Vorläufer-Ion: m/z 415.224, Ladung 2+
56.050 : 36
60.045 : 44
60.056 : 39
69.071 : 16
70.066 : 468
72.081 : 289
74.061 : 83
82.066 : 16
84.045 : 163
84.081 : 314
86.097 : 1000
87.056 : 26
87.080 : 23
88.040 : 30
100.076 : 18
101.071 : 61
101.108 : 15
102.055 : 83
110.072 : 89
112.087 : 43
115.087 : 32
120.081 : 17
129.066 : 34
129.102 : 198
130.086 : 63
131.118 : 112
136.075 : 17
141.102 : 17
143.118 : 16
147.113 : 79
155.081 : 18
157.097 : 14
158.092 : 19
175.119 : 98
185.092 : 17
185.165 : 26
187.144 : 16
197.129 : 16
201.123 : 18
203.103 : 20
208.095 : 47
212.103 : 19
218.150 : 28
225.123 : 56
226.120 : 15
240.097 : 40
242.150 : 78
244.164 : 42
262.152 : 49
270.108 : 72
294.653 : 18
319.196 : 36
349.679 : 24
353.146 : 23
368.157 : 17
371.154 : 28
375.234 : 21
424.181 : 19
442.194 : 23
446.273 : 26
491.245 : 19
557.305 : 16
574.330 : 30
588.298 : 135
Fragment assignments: 70.066 imm P | 74.061 imm T | 84.045 imm Q-17 | 84.081 imm K-17 | 86.097 imm L/I | 88.040 imm D | 101.071 imm Q | 101.108 imm K | 129.102 y1-18 | 130.086 y1-17 | 147.113 y1 | 155.081 internal PG | 201.123 y2-17 | 218.150 y2 | 225.123 b2-17 | 226.120 internal QP | 242.150 b2 | 270.108 internal PGD | 294.653 y6^2+ | 319.196 y3 | 349.679 y7-18^2+ | 371.154 internal PGDT | 442.194 internal PGDTA | 491.245 y5 | 588.298 y6
Top hit: LQPGDTAK
Assignment confidence: very strong
Other candidates: none found
Chemical formula: C35H60N10O13
Matched intensity: 66%
Bond coverage: 5 of 7
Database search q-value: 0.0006
Taxon: Homo sapiens
Neutral mass: 828.433 Da
Order not shown by the fragments: L1-Q2, G4-D5

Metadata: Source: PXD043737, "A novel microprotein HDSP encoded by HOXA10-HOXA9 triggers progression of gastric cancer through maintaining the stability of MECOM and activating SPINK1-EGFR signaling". The sample was obtained from Homo sapiens. Peptides were produced with trypsin as the protease. Instrument = Q Exactive HF; fragmentation = HCD.